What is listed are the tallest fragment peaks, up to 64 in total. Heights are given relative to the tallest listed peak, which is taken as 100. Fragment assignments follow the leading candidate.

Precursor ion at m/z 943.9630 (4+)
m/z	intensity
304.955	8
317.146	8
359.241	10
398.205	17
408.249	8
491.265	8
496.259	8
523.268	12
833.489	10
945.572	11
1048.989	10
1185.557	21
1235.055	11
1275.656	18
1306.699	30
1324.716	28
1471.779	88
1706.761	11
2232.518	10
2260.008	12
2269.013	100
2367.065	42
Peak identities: y3 = 359.241 | y11 = 1275.656 | y18 2+ = 1048.989 | y20 = 2269.013 | b5 = 523.268 | b13 = 1306.699 | b10-NH3 2+ = 496.259
Peptide: GHAKEPIAFGLNAVVGDFMLDDAEGQMDKLEDAIR
Confidence: tentative, 60%
Measured neutral mass: 3771.823 Da

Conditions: organism=Nitrososphaera viennensis EN76. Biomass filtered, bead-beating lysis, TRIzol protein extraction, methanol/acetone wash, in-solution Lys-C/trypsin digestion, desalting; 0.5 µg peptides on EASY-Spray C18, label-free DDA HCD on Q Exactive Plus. Proteolytic enzyme: trypsin. The mass spectrometer was Q Exactive Plus. Fragment peaks have been charge-reduced to 1+ wherever their charge could be determined.